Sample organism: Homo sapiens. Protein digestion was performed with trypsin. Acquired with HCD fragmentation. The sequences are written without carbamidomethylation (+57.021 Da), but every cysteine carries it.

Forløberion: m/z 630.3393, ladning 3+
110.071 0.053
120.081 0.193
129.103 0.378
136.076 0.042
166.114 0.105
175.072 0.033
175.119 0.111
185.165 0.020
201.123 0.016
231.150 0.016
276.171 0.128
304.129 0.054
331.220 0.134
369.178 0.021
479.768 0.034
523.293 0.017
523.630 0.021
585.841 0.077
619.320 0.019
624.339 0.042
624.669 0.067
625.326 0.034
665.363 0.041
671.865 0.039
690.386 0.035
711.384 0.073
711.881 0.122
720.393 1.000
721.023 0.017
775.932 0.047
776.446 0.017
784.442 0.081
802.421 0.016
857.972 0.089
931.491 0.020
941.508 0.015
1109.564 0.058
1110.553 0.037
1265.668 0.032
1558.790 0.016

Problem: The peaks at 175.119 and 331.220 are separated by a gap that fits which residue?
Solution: Measured gap 156.101 versus residue mass 156.101: a match to arginine (R).

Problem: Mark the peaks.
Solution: y1 at 175.119; y2 at 331.220; y2^2 at 166.114; y7^2 at 479.768; y9^2 at 585.841; y11^2 at 671.865; y12^2 at 720.393; y13^2 at 784.442; y13^3 at 523.293; y14^2 at 857.972; b2 at 175.072; b9 at 931.491; b14 at 1558.790; y12-H2O^2 at 711.384; y12-NH3^2 at 711.881; y13-NH3^2 at 775.932; b3-H2O at 304.129; prec-H2O^3 at 624.339; prec-NH3^3 at 624.669; internal-FK at 276.171; internal-PGDV at 369.178; internal-PGDVIH at 619.320; immonium H at 110.071; immonium F at 120.081; immonium Y at 136.076; y13^3 M+1 at 523.630

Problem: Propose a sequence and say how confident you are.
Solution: SSFKPGDVIHYVLDRR (secure)